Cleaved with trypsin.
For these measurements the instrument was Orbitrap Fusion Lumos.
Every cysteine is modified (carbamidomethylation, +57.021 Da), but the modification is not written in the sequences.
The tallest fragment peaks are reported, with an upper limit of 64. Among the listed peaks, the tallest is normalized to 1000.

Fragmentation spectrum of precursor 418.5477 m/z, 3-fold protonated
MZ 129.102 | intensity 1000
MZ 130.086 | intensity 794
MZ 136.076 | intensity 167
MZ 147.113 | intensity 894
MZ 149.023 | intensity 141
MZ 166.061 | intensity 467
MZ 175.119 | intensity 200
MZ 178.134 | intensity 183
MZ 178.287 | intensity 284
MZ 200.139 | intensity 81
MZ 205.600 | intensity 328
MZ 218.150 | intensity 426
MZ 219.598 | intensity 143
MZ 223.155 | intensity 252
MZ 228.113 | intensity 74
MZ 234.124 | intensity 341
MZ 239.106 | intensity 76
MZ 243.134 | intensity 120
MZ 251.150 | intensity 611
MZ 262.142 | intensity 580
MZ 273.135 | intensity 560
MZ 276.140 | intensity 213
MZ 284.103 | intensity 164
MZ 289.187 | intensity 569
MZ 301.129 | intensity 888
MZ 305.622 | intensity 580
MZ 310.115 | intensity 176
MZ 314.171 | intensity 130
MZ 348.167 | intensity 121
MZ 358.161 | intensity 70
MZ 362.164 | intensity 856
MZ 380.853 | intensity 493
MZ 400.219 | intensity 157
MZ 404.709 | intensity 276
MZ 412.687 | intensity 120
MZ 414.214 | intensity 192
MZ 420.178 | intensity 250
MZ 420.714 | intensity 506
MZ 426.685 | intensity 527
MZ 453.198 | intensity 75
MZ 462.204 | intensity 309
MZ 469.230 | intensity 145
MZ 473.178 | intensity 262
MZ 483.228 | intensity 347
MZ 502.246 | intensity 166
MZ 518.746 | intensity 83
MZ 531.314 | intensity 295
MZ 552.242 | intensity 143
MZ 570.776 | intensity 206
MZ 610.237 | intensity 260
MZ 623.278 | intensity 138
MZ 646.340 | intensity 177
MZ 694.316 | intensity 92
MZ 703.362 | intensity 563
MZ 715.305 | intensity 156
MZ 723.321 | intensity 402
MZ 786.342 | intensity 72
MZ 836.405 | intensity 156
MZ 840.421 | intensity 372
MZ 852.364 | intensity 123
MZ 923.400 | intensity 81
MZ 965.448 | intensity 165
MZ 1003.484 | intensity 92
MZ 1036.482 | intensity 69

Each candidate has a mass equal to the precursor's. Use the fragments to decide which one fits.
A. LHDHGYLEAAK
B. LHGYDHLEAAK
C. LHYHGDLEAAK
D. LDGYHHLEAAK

Answer: C

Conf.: 99%
Peak assignments:
ion	m/z
y1-18	129.102
y1-17	130.086
imm Y	136.076
y1	147.113
y2-18	200.139
y2	218.150
a2	223.155
internal-LE	243.134
b2	251.150
internal-HY-28	273.135
b4^2+	276.140
y3	289.187
internal-HY	301.129
internal-HGD	310.115
internal-LEA	314.171
internal-DLE	358.161
b6^2+	362.164
y10^3+	380.853
y4-18	400.219
b3	414.214
y8^2+	420.714
internal-YHGD	473.178
b8^2+	483.228
y9^2+	502.246
b9^2+	518.746
y5	531.314
y10^2+	570.776
y6	646.340
y7	703.362
b6	723.321
b7	836.405
y8	840.421
b8	965.448
y9	1003.484
b9	1036.482